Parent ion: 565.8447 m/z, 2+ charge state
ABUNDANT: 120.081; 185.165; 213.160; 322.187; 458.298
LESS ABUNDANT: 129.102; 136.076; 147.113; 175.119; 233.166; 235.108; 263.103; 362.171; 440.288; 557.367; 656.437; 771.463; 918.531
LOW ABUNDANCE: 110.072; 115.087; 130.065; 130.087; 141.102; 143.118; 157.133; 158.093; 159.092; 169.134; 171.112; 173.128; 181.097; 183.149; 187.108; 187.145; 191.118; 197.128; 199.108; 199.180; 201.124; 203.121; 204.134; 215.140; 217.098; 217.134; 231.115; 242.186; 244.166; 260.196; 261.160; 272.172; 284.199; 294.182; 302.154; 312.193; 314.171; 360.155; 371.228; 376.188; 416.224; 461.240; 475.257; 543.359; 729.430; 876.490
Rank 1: VLFDVVPTIK
P(correct): 99%
Modified residues: none
Elemental formula: C55H91N11O14
Calculated mass: 1129.6747 Da
Bond coverage: 7 of 9
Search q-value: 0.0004
Residues whose order the peaks leave open: V1-L2, P7-T8
What each peak is: 120.081 (imm F) | 129.102 (y(1)-18) | 130.087 (y(1)-17) | 147.113 (y(1)) | 169.134 (int VP-28) | 171.112 (int PT-28) | 181.097 (int PT-18) | 185.165 (a(2)) | 187.145 (int TI-28) | 197.128 (int VP) | 199.108 (int PT) | 213.160 (b(2)) | 215.140 (int TI) | 233.166 (int LF-28) | 235.108 (int FD-28) | 242.186 (y(2)-18) | 260.196 (y(2)) | 261.160 (int LF) | 263.103 (int FD) | 294.182 (int PTI-18) | 312.193 (int PTI) | 314.171 (int DVV) | 362.171 (int FDV) | 376.188 (int LFD) | 440.288 (y(4)-18) | 458.298 (y(4)) | 461.240 (int FDVV) | 475.257 (b(4)) | 557.367 (y(5)) | 656.437 (y(6)) | 771.463 (y(7)) | 918.531 (y(8))

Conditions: Protease used: trypsin. Measured on Q Exactive.